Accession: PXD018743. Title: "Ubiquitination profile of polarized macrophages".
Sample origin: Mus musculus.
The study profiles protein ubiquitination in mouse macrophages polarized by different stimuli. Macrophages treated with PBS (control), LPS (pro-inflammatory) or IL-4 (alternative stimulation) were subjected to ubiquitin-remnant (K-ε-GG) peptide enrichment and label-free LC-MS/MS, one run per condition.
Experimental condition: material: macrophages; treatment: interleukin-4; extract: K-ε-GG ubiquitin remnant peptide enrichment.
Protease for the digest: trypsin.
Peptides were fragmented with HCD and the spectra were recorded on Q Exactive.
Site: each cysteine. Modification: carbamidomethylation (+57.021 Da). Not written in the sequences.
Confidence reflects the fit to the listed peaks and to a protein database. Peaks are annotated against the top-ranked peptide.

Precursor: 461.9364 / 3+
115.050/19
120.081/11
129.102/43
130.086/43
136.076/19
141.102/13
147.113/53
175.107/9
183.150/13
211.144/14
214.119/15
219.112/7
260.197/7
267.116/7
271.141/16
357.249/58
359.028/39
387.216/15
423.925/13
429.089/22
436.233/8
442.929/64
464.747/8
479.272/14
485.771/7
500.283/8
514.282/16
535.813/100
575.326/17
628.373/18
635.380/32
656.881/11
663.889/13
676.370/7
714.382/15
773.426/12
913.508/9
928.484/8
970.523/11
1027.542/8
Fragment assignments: 147.113 is y1 +K | 260.197 is y2 +L | 357.249 is y3 +P | 479.272 is y8^2 | 535.813 is y9^2 +L | 656.881 is y10^2 +K(gg) | 928.484 is b7 | 464.747 is b7^2 | 514.282 is b8^2 +V | 129.102 is y1-H2O | 130.086 is y1-NH3
Candidate: AK(gg)LRDETVPLK
How sure: 99%
Elemental formula: C60H106N18O19
Calculated mass: 1382.7882 Da
Precursor mass error: -0.6 ppm
Precursor neutral mass: 1382.787 Da
Stretches of unproven order: R4-T7